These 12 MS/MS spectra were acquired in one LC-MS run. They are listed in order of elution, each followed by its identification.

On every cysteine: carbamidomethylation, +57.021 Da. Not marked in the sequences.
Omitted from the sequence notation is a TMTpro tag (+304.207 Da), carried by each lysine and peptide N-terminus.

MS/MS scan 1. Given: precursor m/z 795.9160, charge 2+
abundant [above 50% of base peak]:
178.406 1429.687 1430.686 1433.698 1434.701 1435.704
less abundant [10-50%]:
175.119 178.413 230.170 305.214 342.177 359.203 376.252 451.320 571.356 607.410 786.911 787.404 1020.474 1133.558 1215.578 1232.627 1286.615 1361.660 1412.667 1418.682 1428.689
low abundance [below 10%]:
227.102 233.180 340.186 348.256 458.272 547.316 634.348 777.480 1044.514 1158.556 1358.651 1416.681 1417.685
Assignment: AGNSCPELVPSR - almost certain, 99%
Elemental formula: C60[13C]7H112N18[15N]2O22S | Theoretical neutral mass: 1589.8156 Da | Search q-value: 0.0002 | Source protein: Transforming acidic coiled-coil-containing protein 1 (TACC1, O75410) | Position in protein: 215-226 | Organism: Homo sapiens
Assignments: {"175.119": "y1", "305.214": "whole tag", "340.186": "int. PEL", "342.177": "y3-NH3", "348.256": "a1", "359.203": "y3", "376.252": "b1", "458.272": "y4", "547.316": "b3", "571.356": "y5", "634.348": "b4", "786.911": "precursor-H2O^2+", "787.404": "precursor-NH3^2+", "1020.474": "b7", "1044.514": "y9", "1133.558": "b8", "1158.556": "y10", "1215.578": "y11", "1232.627": "b9"}

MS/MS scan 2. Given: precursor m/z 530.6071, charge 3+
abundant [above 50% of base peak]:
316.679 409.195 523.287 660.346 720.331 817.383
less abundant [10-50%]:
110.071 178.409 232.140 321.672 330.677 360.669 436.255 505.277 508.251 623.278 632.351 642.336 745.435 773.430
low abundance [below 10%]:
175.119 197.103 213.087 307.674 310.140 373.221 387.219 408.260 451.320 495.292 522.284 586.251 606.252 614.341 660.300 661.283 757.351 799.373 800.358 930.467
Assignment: MSHLPPDFEGR - almost certain, 99%
Elemental formula: C64[13C]7H109N17[15N]2O20S | Theoretical neutral mass: 1588.7993 Da | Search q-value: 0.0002 | Source protein: Vacuolar protein sorting-associated protein 28 homolog (VPS28, Q9UK41) | Position in protein: 167-177 | Organism: Homo sapiens
Assignments: {"110.071": "Imm-H", "175.119": "y1", "213.087": "int. PD", "232.140": "y2", "310.140": "int. PPD", "321.672": "b3-H2O^2+", "330.677": "b3^2+", "360.669": "y6^2+", "387.219": "b4^2+", "408.260": "a1", "409.195": "y7^2+", "436.255": "b1", "495.292": "a2", "505.277": "b2-H2O", "508.251": "y4", "523.287": "b2", "586.251": "int. PPDFE", "606.252": "y5-NH3", "623.278": "y5", "632.351": "a3", "642.336": "b3-H2O", "660.346": "b3", "720.331": "y6", "745.435": "a4", "773.430": "b4", "799.373": "y7-H2O", "800.358": "y7-NH3", "817.383": "y7", "930.467": "y8"}

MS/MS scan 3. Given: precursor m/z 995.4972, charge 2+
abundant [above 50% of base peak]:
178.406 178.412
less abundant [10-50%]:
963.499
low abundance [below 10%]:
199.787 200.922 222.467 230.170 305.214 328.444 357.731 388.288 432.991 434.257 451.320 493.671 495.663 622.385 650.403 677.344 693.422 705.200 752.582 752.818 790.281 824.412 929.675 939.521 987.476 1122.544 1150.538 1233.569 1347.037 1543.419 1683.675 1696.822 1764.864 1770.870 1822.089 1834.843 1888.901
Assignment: EAGDFYYM(ox)AGNK - almost certain, 99%
Elemental formula: C77[13C]14H134N16[15N]4O27S | Theoretical neutral mass: 1988.9799 Da | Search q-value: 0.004 | Source protein: Transcription factor 20 (TCF20, Q9UGU0) | Position in protein: 85-96 | Organism: Homo sapiens
Assignments: {"305.214": "whole tag", "434.257": "b1", "451.320": "y1", "622.385": "y3", "677.344": "b4", "693.422": "y4", "824.412": "b5", "939.521": "y6-CH4SO", "963.499": "precursor-CH4SO^2+", "987.476": "b6", "1122.544": "a7", "1150.538": "b7", "1233.569": "b8-CH4SO"}

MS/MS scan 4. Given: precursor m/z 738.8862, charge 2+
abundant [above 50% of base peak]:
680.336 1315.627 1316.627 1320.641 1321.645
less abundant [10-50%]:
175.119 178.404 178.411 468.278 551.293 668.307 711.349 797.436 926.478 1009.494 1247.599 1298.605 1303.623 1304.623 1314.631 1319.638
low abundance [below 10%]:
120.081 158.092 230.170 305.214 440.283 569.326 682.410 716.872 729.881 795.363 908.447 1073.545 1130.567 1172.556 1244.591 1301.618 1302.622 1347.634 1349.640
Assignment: YTLDEFGTAR - almost certain, 99%
Elemental formula: C60[13C]7H102N14[15N]2O21 | Theoretical neutral mass: 1475.7581 Da | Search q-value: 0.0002 | Source protein: Conserved oligomeric Golgi complex subunit 6 (COG6, Q9Y2V7) | Position in protein: 264-273 | Organism: Homo sapiens
Assignments: {"120.081": "Imm-F", "158.092": "y1-NH3", "175.119": "y1", "305.214": "whole tag", "440.283": "a1", "468.278": "b1", "551.293": "y5", "569.326": "b2", "680.336": "y6", "682.410": "b3", "729.881": "precursor-H2O^2+", "795.363": "y7", "797.436": "b4", "908.447": "y8", "926.478": "b5", "1009.494": "y9", "1073.545": "b6", "1130.567": "b7"}

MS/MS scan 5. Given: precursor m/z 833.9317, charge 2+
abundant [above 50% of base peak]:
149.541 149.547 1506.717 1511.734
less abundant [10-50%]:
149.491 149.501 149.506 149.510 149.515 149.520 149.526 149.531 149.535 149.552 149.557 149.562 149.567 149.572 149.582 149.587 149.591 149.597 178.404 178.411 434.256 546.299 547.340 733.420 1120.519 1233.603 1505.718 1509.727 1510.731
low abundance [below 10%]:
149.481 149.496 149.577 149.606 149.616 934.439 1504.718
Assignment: ELWVCEGGGVTR - highly likely, 90%
Elemental formula: C66[13C]7H116N18[15N]2O22S | Theoretical neutral mass: 1665.8469 Da | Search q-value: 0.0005 | Source protein: ATP-binding cassette sub-family F member 3 (ABCF3, Q9NUQ8) | Position in protein: 676-687 | Organism: Homo sapiens
Assignments: {"434.256": "b1", "546.299": "y6", "547.340": "b2", "733.420": "b3", "934.439": "y9", "1120.519": "y10", "1233.603": "y11"}

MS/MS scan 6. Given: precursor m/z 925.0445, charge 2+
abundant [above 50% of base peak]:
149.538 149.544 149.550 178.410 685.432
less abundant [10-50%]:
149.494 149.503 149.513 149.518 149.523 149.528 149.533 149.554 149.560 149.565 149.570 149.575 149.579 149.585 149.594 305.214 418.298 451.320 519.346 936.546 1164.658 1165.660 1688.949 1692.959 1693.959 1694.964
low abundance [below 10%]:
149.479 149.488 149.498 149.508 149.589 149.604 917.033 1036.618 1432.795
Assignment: LTVNGFVEPHK - highly likely, 90%
Elemental formula: C73[13C]14H139N17[15N]4O22 | Theoretical neutral mass: 1848.0755 Da | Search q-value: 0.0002 | Source protein: Importin-11 (IPO11, Q9UI26) | Position in protein: 221-231 | Organism: Homo sapiens
Assignments: {"305.214": "whole tag", "418.298": "b1", "451.320": "y1", "519.346": "b2", "685.432": "y3", "936.546": "b6", "1164.658": "b8"}

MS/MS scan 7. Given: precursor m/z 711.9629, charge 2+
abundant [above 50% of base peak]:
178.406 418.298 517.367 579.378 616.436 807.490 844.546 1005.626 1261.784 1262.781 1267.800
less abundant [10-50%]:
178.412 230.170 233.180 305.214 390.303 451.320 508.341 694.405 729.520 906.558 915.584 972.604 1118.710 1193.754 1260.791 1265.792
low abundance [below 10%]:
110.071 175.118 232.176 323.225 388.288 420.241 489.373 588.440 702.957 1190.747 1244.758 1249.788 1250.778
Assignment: IVVLDAGK - almost certain, 99%
Elemental formula: C53[13C]14H117N11[15N]4O17 | Theoretical neutral mass: 1421.9103 Da | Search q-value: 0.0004 | Source protein: Centrosomal protein of 192 kDa (CEP192, Q8TEP8) | Position in protein: 174-181 | Organism: Homo sapiens
Assignments: {"305.214": "whole tag", "390.303": "a1", "418.298": "b1", "451.320": "y1", "489.373": "a2", "508.341": "y2", "517.367": "b2", "579.378": "y3", "588.440": "a3", "616.436": "b3", "694.405": "y4", "702.957": "precursor-H2O^2+", "729.520": "b4", "807.490": "y5", "844.546": "b5", "906.558": "y6", "915.584": "b6", "972.604": "b7", "1005.626": "y7"}

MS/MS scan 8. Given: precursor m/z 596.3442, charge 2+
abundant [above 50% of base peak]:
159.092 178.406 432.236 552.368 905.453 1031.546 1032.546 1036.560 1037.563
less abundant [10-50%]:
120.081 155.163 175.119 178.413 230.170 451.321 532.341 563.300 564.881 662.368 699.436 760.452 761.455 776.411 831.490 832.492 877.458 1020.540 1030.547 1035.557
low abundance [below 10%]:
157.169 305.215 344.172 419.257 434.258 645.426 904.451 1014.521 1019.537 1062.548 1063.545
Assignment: NLLDAWR - almost certain, 99%
Elemental formula: C48[13C]7H87N13[15N]2O14 | Theoretical neutral mass: 1190.6732 Da | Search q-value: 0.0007
Assignments: {"159.092": "Imm-W", "175.119": "y1", "305.215": "whole tag", "344.172": "y2-NH3", "419.257": "b1", "432.236": "y3", "532.341": "b2", "645.426": "b3", "760.452": "b4", "831.490": "b5"}

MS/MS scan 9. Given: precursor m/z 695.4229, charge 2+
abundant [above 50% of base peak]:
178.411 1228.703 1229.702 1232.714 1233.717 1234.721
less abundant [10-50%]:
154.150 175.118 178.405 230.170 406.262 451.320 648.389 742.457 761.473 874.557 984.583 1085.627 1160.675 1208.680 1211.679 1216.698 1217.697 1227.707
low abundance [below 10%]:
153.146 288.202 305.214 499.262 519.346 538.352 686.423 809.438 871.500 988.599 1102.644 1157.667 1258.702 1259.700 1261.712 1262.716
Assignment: TLELLNNIR - almost certain, 99%
Elemental formula: C55[13C]7H109N15[15N]2O18 | Theoretical neutral mass: 1388.8312 Da | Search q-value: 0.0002 | Source protein: PH domain leucine-rich repeat-containing protein phosphatase 1 (PHLPP1, O60346) | Position in protein: 1147-1155 | Organism: Homo sapiens
Assignments: {"175.118": "y1", "288.202": "y2", "305.214": "whole tag", "406.262": "b1", "499.262": "y4-NH3", "519.346": "b2", "648.389": "b3", "686.423": "precursor-H2O^2+", "742.457": "y6", "761.473": "b4", "871.500": "y7", "874.557": "b5", "984.583": "y8", "988.599": "b6", "1102.644": "b7"}

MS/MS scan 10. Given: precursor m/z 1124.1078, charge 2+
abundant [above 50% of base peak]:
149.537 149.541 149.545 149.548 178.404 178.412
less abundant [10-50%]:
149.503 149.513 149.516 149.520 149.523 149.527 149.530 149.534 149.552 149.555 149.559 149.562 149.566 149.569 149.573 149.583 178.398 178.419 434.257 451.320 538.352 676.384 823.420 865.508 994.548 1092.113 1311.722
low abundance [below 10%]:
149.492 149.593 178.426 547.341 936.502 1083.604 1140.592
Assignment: ELEM(ox)IGFIENNVSK - highly likely, 90%
Elemental formula: C87[13C]14H165N19[15N]4O31S | Theoretical neutral mass: 2246.2114 Da | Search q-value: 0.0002 | Source protein: Pachytene checkpoint protein 2 homolog (TRIP13, Q15645) | Position in protein: 355-368 | Organism: Homo sapiens
Assignments: {"434.257": "b1", "451.320": "y1", "538.352": "y2", "547.341": "b2", "676.384": "b3", "823.420": "b4", "865.508": "y5", "936.502": "b5", "994.548": "y6", "1092.113": "precursor-CH4SO^2+", "1140.592": "b7", "1311.722": "y9"}

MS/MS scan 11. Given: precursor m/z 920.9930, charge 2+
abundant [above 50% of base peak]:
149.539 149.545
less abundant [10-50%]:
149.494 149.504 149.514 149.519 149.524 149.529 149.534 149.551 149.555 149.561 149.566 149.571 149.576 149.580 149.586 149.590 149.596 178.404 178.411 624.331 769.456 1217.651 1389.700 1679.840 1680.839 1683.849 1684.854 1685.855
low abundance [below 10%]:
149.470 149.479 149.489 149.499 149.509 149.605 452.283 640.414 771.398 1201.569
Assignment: FGDFVSDEVVAPVR - highly likely, 90%
Elemental formula: C78[13C]7H130N18[15N]2O25 | Theoretical neutral mass: 1839.9692 Da | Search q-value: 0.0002 | Source protein: TATA-binding protein-associated factor 172 (BTAF1, O14981) | Position in protein: 355-368 | Organism: Homo sapiens
Assignments: {"452.283": "b1", "624.331": "b3", "640.414": "y6", "769.456": "y7", "771.398": "b4", "1201.569": "b8", "1217.651": "y11", "1389.700": "y13"}

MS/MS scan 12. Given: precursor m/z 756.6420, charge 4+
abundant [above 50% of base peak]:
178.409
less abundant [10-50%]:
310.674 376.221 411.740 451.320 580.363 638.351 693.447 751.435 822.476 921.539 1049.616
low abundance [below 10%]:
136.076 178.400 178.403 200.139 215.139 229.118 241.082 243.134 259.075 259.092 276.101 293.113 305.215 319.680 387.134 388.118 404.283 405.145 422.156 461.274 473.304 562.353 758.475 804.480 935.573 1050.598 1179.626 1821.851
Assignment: VSM(ox)LAVEEYEEM(ox)QVNLELEK - almost certain, 99%
Elemental formula: C119[13C]14H217N25[15N]4O45S2 | Theoretical neutral mass: 3022.5376 Da | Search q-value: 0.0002 | Source protein: Shootin-1 (SHTN1, A0MZ66) | Position in protein: 206-225 | Organism: Homo sapiens
Assignments: {"136.076": "Imm-Y", "215.139": "int. LE-CO", "229.118": "int. VE", "241.082": "int. EE-H2O", "243.134": "int. LE", "259.092": "int. EE", "276.101": "int. M(ox)Q", "293.113": "int. EY", "305.215": "whole tag", "387.134": "int. EM(ox)Q-H2O", "404.283": "b1", "405.145": "int. EM(ox)Q", "422.156": "int. EEY", "451.320": "y1", "473.304": "b2-H2O", "562.353": "y2-H2O", "580.363": "y2", "638.351": "b3", "693.447": "y3", "751.435": "b4", "758.475": "b5-CH4SO", "804.480": "y4-H2O", "822.476": "b5", "921.539": "b6", "935.573": "y5", "1049.616": "y6", "1179.626": "b8"}

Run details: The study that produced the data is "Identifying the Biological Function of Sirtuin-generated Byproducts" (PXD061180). organism=Homo sapiens. Recorded for this sample: strain: HCT116; material: cell lysate; extract: soluble fraction after 48-58 °C heat gradient; multiplexed treatments: water control, O-acetyl-ADP-ribose, ADP-ribose, nicotinamide, NAD, AMP (1 mM each). Proteolysis: trypsin. Run on Orbitrap Fusion Lumos, fragmented with HCD.